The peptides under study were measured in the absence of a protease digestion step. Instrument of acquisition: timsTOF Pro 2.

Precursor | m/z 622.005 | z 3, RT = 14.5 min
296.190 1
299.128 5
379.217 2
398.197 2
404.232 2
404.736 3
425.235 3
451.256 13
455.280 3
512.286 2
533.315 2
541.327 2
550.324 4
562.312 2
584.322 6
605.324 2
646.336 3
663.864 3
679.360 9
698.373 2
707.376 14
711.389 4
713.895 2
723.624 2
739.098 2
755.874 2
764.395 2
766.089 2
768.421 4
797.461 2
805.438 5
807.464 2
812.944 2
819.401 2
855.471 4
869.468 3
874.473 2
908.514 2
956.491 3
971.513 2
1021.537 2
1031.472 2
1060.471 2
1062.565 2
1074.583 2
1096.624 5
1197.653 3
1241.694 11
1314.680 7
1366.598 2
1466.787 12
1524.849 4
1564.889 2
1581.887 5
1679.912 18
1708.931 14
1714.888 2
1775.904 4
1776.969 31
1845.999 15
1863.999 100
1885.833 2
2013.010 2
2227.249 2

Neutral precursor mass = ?
Evaluating 3 × (m/z − 1.00728) gives 1862.993 Da.

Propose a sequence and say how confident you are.
SPGGVKLETSTKEVPVVH (prob. 99%)

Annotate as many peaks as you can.
ion	m/z
y4	451.256
y5	550.324
y6	679.360
y7	807.464
y7(2+)	404.232
y8	908.514
y13	1466.787
y16	1679.912
y17	1776.969
b4	299.128
b5	398.197
b8	768.421
b9	869.468
b10	956.491
b13	1314.680
b14(2+)	707.376
b16(2+)	805.438
b17	1708.931
b12-H2O(2+)	584.322
b14-H2O(2+)	698.373
parent	1863.999
internal VPV	296.190
internal EVPV	425.235

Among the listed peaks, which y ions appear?
y4, y5, y6, y7, y8, y13, y16 and y17.